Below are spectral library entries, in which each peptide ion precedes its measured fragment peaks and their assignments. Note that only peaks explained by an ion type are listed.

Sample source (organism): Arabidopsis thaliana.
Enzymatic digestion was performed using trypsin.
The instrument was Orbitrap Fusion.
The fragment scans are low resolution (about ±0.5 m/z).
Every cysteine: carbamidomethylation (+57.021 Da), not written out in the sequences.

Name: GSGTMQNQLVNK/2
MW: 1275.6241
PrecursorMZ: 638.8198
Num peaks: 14
145.0 48 b(2)
147.2 45 y(1)
184.1 37 b(3)-18
261.2 100 y(2)
285.1 29 b(4)-18
303.2 33 b(4)
360.2 88 y(3)
473.2 66 y(4)
601.5 45 y(5)
715.3 54 y(6)
843.6 67 y(7)
844.6 29 y(7) 13C
974.6 64 y(8)
975.8 26 y(8) 13C
Estimated confidence: high

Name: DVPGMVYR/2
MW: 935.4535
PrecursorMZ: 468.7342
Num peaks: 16
136.1 9 imm(Y)
158.1 5 y(1)-17
175.2 25 y(1)
187.1 93 a(2)
321.3 9 y(2)-17
338.3 11 y(2)
361.8 70 y(6)(2+)
437.3 19 y(3)
438.2 7 y(3) 13C
568.4 36 y(4)
569.2 4 y(4) 13C
625.3 100 y(5)
626.3 37 y(5) 13C
705.4 12 y(6)-17
722.4 78 y(6)
723.3 25 y(6) 13C
Estimated confidence: high